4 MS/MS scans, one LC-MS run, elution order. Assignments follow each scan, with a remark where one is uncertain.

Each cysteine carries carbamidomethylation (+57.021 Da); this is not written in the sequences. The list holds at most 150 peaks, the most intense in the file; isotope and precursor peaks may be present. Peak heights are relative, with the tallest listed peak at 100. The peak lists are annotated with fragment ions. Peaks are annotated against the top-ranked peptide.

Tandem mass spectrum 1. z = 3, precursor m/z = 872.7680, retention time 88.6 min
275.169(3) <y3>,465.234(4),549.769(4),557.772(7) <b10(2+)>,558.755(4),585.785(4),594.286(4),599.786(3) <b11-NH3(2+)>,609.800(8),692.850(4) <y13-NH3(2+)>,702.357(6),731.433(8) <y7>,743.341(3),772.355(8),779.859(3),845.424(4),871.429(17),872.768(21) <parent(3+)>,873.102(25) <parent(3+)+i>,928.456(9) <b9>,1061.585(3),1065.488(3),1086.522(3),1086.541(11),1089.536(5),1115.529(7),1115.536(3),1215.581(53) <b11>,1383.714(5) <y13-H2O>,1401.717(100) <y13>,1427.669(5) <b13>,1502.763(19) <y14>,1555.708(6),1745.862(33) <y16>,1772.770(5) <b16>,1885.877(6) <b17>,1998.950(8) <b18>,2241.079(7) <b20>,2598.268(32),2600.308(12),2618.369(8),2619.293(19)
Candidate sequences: {"KWN(deam)GDVAVGWTPDEDTLIELTAGK": 0.80}

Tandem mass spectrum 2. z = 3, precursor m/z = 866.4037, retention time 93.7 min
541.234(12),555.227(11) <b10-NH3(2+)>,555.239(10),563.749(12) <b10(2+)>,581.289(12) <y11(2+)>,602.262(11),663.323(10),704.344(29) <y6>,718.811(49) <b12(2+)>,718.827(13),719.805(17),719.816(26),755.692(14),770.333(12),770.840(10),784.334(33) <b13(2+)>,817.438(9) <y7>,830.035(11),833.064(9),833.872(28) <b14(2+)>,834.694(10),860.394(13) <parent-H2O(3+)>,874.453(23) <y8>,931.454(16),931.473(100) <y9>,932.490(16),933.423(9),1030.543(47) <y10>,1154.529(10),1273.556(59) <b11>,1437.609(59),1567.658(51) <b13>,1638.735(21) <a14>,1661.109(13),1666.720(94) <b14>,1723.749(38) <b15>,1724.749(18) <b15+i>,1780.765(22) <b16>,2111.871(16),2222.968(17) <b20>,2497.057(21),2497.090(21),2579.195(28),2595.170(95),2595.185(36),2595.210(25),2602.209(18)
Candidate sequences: {"GDYDHLPEQAFYMVGGIEEAVEK": 0.90}

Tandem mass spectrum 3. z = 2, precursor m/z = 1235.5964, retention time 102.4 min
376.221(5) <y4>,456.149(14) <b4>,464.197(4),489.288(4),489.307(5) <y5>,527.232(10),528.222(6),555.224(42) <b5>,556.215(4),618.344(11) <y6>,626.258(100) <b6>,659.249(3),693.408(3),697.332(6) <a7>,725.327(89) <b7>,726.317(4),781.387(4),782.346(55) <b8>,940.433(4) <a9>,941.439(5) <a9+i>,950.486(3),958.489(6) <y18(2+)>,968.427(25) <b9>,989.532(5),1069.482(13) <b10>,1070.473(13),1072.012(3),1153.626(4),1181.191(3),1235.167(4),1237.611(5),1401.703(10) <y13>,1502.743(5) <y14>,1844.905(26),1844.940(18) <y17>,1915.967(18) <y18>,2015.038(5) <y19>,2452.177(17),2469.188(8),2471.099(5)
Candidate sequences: {"WN(-nh3)GDVAVGWTPDEDTLIELTAGK": 0.35}

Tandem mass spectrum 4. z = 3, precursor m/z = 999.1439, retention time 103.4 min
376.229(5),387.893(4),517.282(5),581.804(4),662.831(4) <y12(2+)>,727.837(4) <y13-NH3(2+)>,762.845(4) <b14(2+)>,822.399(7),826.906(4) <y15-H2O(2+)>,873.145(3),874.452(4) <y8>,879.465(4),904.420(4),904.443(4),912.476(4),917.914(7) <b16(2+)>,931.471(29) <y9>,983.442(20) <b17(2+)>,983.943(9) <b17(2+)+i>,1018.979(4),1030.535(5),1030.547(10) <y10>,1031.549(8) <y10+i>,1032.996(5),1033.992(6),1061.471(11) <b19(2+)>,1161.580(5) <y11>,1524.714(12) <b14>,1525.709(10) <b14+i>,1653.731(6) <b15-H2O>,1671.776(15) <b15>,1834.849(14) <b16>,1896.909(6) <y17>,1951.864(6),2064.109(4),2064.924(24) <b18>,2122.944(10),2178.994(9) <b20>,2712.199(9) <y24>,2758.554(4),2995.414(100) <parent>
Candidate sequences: {"GILN(deam)GDYDHLPEQAFYMVGGIEEAVEK": 0.90}

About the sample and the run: Digestion: trypsin. Instrument used: timsTOF HT.